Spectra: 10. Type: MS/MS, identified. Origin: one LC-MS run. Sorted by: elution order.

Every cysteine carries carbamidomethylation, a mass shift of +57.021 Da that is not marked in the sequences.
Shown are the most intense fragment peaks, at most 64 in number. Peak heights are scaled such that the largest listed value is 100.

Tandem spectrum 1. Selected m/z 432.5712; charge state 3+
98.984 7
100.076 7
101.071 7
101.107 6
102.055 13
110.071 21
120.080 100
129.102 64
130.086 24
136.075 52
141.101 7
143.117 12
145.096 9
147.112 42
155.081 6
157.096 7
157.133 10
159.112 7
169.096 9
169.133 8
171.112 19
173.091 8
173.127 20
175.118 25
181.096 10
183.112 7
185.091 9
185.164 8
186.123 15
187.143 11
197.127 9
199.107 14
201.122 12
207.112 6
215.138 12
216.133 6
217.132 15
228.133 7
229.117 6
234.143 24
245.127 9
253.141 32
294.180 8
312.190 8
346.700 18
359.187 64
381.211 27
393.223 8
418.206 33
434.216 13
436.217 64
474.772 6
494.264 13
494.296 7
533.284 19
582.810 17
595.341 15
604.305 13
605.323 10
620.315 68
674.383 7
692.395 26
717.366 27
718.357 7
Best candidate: KYGSPAPTIFSK
ID confidence: near certain
Close rivals: nothing close
Interpreted peaks: 101.107 -> a1, 120.080 -> Imm-F, 129.102 -> y1-H2O, 130.086 -> y1-NH3, 136.075 -> Imm-Y, 141.101 -> internal PA-CO, 147.112 -> y1, 157.096 -> internal SP-CO, 169.096 -> internal PA, 171.112 -> internal PT-CO, 181.096 -> internal PT-H2O, 185.091 -> internal SP, 187.143 -> internal TI-CO, 197.127 -> internal TI-H2O, 199.107 -> internal PT, 215.138 -> internal TI, 216.133 -> y2-H2O, 234.143 -> y2, 294.180 -> internal PTI-H2O, 312.190 -> internal PTI, 346.700 -> y6^2+, 381.211 -> y3, 418.206 -> b4-H2O, 436.217 -> b4, 494.296 -> y4, 595.341 -> y5, 604.305 -> b6, 674.383 -> y6-H2O, 692.395 -> y6

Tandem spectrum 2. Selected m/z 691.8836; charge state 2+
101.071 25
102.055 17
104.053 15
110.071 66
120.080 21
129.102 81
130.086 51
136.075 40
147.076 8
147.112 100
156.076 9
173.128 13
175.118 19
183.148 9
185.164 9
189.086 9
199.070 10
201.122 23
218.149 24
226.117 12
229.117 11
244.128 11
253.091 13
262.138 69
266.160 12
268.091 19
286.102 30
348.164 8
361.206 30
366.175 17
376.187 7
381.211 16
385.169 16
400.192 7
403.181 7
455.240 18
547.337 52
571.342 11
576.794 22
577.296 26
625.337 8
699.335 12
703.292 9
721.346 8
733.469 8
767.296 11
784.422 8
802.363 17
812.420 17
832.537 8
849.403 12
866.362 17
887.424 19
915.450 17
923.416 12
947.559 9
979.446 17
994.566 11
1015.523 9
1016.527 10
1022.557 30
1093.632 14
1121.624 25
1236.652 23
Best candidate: SSDGPVRLPIVDK
ID confidence: near certain
Close rivals: nothing close
Interpreted peaks: 129.102 -> y1-H2O, 130.086 -> y1-NH3, 147.076 -> a2, 147.112 -> y1, 244.128 -> y2-H2O, 262.138 -> y2, 361.206 -> y3, 455.240 -> b9^2+, 547.337 -> y10^2+, 571.342 -> y5, 699.335 -> b7, 784.422 -> a8, 812.420 -> b8, 994.566 -> a10, 1022.557 -> b10, 1093.632 -> a11, 1121.624 -> b11, 1236.652 -> b12
Probably co-isolated: LDHKFDLMYAK [z=2] - 218.149 -> y2, 229.117 -> b2, 366.175 -> b3, 381.211 -> y3, 625.337 -> y5, 887.424 -> y7, 1015.523 -> y8

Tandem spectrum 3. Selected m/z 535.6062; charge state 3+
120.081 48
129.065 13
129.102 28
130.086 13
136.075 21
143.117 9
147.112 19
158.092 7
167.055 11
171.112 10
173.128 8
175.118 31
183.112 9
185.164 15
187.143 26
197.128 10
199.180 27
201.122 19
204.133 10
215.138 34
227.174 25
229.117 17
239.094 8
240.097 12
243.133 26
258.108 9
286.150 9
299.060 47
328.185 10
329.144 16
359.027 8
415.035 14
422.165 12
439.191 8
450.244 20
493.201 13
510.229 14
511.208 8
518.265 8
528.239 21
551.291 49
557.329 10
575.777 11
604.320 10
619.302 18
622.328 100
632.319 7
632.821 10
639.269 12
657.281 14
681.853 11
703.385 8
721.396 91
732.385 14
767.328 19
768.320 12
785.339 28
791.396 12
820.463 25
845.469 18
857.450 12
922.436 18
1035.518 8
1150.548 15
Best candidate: QSGPSAEQVVATFQR
ID confidence: near certain
Close rivals: nothing close
Interpreted peaks: 120.081 -> Imm-F, 143.117 -> internal VA-CO, 158.092 -> y1-NH3, 171.112 -> internal VA, 175.118 -> y1, 240.097 -> internal EQ-H2O, 258.108 -> internal EQ, 286.150 -> y2-NH3, 329.144 -> internal AEQ, 439.191 -> b5-H2O, 450.244 -> y3, 510.229 -> b6-H2O, 511.208 -> b6-NH3, 528.239 -> b6, 551.291 -> y4, 604.320 -> y5-H2O, 622.328 -> y5, 639.269 -> b7-H2O, 657.281 -> b7, 703.385 -> y6-H2O, 721.396 -> y6, 767.328 -> b8-H2O, 768.320 -> b8-NH3, 785.339 -> b8, 820.463 -> y7

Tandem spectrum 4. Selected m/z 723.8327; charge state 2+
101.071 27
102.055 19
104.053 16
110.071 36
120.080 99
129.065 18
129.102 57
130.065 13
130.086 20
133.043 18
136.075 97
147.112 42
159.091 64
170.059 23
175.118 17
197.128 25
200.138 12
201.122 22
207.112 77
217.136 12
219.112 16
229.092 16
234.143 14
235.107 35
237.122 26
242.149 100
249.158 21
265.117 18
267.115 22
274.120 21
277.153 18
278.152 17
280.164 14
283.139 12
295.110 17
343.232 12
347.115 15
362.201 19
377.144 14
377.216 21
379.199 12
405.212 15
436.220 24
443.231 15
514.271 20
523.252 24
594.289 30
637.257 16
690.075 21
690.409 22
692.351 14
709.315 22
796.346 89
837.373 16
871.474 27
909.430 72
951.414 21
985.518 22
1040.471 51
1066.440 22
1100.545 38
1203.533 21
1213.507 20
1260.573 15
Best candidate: WCDNFPIANGPR
ID confidence: near certain
Close rivals: nothing close
Interpreted peaks: 120.080 -> Imm-F, 133.043 -> Imm-C(cam), 159.091 -> Imm-W, 175.118 -> y1, 347.115 -> b2, 443.231 -> y4, 514.271 -> y5, 871.474 -> y8, 985.518 -> y9, 1100.545 -> y10, 1260.573 -> y11
Probably co-isolated: GALYMISDASGTMK [z=2] - 129.065 -> b2, 147.112 -> y1, 242.149 -> b3, 278.152 -> y2, 379.199 -> y3, 405.212 -> b4, 436.220 -> y4, 523.252 -> y5, 594.289 -> y6, 709.315 -> y7, 796.346 -> y8, 909.430 -> y9, 1040.471 -> y10, 1203.533 -> y11

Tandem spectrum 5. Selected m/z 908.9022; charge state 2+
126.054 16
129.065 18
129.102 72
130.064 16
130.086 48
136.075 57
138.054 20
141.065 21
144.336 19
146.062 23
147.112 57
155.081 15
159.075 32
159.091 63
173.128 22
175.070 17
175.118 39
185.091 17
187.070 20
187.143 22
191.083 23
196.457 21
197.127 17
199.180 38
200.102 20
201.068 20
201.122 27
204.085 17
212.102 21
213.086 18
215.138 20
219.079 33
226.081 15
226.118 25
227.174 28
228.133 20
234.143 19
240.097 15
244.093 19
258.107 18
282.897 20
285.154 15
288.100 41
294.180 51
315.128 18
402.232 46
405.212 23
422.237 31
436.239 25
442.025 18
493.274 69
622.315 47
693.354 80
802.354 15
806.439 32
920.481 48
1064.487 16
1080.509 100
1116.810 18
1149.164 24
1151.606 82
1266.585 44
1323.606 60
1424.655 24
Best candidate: MSSSTGWCNLAEAQFK
ID confidence: near certain
Close rivals: nothing close
Interpreted peaks: 129.102 -> y1-H2O, 130.086 -> y1-NH3, 141.065 -> internal TG-H2O, 147.112 -> y1, 159.075 -> internal TG, 159.091 -> Imm-W, 175.070 -> internal SS, 191.083 -> a2, 200.102 -> internal AQ, 201.068 -> b2-H2O, 219.079 -> b2, 228.133 -> internal NL, 288.100 -> b3-H2O, 294.180 -> y2, 405.212 -> y3-NH3, 422.237 -> y3, 493.274 -> y4, 622.315 -> y5, 693.354 -> y6, 806.439 -> y7, 920.481 -> y8, 1080.509 -> y9, 1266.585 -> y10, 1323.606 -> y11, 1424.655 -> y12

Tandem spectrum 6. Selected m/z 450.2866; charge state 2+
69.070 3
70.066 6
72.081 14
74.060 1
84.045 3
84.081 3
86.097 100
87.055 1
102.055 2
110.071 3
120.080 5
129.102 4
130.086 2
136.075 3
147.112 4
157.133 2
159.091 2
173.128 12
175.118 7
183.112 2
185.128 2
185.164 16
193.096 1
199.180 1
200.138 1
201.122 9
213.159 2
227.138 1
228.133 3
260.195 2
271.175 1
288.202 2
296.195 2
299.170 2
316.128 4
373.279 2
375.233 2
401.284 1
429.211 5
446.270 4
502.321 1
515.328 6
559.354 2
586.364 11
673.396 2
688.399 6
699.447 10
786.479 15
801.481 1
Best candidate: ISLANLLR
ID confidence: very likely
Close rivals: ISLANIIR (long shot)
Interpreted peaks, taking the likeliest candidate: 86.097 -> Imm-L/I, 87.055 -> Imm-N, 157.133 -> internal LA-CO, 173.128 -> a2, 175.118 -> y1, 183.112 -> b2-H2O, 185.128 -> internal LA, 200.138 -> internal NL-CO, 201.122 -> b2, 228.133 -> internal NL, 271.175 -> y2-NH3, 288.202 -> y2, 296.195 -> b3-H2O, 299.170 -> internal LAN, 401.284 -> y3, 515.328 -> y4, 586.364 -> y5, 699.447 -> y6, 786.479 -> y7

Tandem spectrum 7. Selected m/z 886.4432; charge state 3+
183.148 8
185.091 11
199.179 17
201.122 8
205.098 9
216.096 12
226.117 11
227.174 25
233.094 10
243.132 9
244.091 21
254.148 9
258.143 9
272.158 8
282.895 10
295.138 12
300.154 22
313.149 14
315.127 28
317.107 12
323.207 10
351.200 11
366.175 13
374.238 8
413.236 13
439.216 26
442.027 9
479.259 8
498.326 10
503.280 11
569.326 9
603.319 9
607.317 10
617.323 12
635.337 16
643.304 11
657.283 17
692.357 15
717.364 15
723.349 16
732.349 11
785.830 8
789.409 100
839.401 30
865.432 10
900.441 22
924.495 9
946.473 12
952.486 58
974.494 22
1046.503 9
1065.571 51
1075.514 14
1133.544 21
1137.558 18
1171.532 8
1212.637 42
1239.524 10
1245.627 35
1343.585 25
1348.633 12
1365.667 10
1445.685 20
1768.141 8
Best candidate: TMILQHDIIFPSQSEQPGPVYEK
ID confidence: near certain
Close rivals: nothing close
Interpreted peaks: 185.091 -> internal PS, 199.179 -> internal IL-CO, 205.098 -> a2, 216.096 -> internal SQ, 226.117 -> internal QP, 227.174 -> internal IL, 233.094 -> b2, 254.148 -> internal GPV, 258.143 -> y2-H2O, 295.138 -> internal PSQ-H2O, 313.149 -> internal PSQ, 351.200 -> internal PGPV, 366.175 -> internal HDI, 439.216 -> y3, 479.259 -> internal HDII, 617.323 -> y5-H2O, 635.337 -> y5, 643.304 -> internal PGPVYE, 657.283 -> internal PSQSEQ, 692.357 -> y6, 723.349 -> y13^2+, 789.409 -> y7, 839.401 -> b7, 900.441 -> y8-NH3, 924.495 -> a8, 952.486 -> b8, 1046.503 -> y9, 1065.571 -> b9, 1133.544 -> y10, 1212.637 -> b10, 1348.633 -> y12, 1445.685 -> y13

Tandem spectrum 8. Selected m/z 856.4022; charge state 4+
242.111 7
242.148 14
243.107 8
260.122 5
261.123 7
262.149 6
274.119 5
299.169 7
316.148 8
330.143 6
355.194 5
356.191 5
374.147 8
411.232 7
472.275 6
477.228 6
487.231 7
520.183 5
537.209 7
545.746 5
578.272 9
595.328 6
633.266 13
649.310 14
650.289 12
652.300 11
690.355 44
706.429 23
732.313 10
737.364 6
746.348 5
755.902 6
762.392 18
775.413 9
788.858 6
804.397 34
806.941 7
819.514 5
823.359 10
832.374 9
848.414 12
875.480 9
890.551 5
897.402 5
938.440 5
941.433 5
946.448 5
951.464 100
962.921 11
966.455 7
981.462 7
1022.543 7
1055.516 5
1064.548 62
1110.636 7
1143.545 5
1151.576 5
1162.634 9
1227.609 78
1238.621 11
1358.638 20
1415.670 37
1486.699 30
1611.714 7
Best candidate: ASHAVDAHTAEVNCLSFNPYSEFILATGSADK
ID confidence: very likely
Close rivals: nothing close
Interpreted peaks: 316.148 -> y3-NH3, 477.228 -> y5, 545.746 -> b11^2+, 578.272 -> y6, 649.310 -> y7, 652.300 -> b7, 732.313 -> b14^2+, 762.392 -> y8, 788.858 -> b15^2+, 823.359 -> b16-H2O^2+, 832.374 -> b16^2+, 875.480 -> y9, 897.402 -> b17-NH3^2+, 962.921 -> b18^2+, 1022.543 -> y10, 1151.576 -> y11, 1238.621 -> y12

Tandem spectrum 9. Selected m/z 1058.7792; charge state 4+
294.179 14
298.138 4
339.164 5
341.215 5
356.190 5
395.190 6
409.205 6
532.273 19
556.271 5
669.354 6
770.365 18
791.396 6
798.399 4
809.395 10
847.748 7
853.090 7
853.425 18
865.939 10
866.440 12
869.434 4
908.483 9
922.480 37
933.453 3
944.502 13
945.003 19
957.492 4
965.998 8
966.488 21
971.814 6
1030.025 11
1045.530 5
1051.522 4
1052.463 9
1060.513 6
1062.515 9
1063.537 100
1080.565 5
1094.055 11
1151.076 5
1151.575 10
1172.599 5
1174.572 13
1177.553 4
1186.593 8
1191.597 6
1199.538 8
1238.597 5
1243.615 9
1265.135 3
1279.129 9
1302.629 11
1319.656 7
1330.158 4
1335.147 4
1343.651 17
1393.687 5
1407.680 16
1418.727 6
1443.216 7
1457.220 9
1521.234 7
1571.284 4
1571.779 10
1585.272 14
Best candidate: YRELTAGLQEANRDLISQQNANAEQVQQPPAELFDFK
ID confidence: near certain
Close rivals: nothing close
Interpreted peaks: 294.179 -> y2, 298.138 -> internal PAE, 356.190 -> internal QVQ, 395.190 -> internal PPAE, 409.205 -> y3, 532.273 -> y9^2+, 556.271 -> y4, 669.354 -> y5, 791.396 -> b7, 798.399 -> y6, 809.395 -> b14^2+, 853.090 -> b23^3+, 853.425 -> b23^3+ M+1, 865.939 -> b15^2+, 866.440 -> b15^2+ M+1, 869.434 -> y7, 922.480 -> b16^2+, 965.998 -> b17^2+, 966.488 -> y8, 971.814 -> b26^3+, 1030.025 -> b18^2+, 1045.530 -> y9-H2O, 1063.537 -> y9, 1094.055 -> b19^2+, 1151.076 -> b20^2+, 1151.575 -> b20^2+ M+1, 1174.572 -> y10-NH3, 1186.593 -> b21^2+, 1191.597 -> y10, 1243.615 -> b22^2+, 1279.129 -> b23^2+, 1302.629 -> y11-NH3, 1319.656 -> y11, 1335.147 -> b24-NH3^2+, 1343.651 -> b24^2+, 1407.680 -> b25^2+, 1418.727 -> y12, 1457.220 -> b26^2+, 1521.234 -> b27^2+, 1585.272 -> b28^2+

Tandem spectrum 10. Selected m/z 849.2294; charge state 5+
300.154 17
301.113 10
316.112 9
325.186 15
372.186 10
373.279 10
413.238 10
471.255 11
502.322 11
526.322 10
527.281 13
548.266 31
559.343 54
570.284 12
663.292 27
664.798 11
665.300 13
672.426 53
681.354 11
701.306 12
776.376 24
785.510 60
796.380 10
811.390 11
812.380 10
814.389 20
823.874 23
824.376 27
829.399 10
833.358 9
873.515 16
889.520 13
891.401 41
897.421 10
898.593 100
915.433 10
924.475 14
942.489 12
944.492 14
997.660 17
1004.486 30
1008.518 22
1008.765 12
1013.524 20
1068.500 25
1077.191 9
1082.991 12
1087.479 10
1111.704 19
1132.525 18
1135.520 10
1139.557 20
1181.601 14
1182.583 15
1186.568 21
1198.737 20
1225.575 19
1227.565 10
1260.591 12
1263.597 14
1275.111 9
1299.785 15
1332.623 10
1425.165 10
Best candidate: AVENINSTIAPALVGQDVSVVEQERIDQMMLDLDGTENK
ID confidence: very likely
Close rivals: nothing close
Interpreted peaks: 300.154 -> b3, 301.113 -> internal GQD, 372.186 -> y3-H2O, 527.281 -> b5, 548.266 -> y5, 663.292 -> y6, 776.376 -> y7, 811.390 -> b8-H2O, 812.380 -> b8-NH3, 829.399 -> b8, 891.401 -> y8, 924.475 -> b9-H2O, 942.489 -> b9, 1004.486 -> y9, 1013.524 -> b10, 1077.191 -> y29^3+, 1082.991 -> y18^2+, 1132.525 -> y19^2+, 1135.520 -> y10, 1181.601 -> b12, 1225.575 -> y21^2+, 1275.111 -> y22^2+, 1332.623 -> y23^2+, 1425.165 -> y25^2+

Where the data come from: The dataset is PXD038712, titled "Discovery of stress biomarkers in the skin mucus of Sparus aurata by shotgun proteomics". The specimen is from Sparus aurata. Conditions of this sample: material: skin mucus; treatment: hypoxia. Proteins were subjected to digestion with trypsin. The instrument was Q Exactive.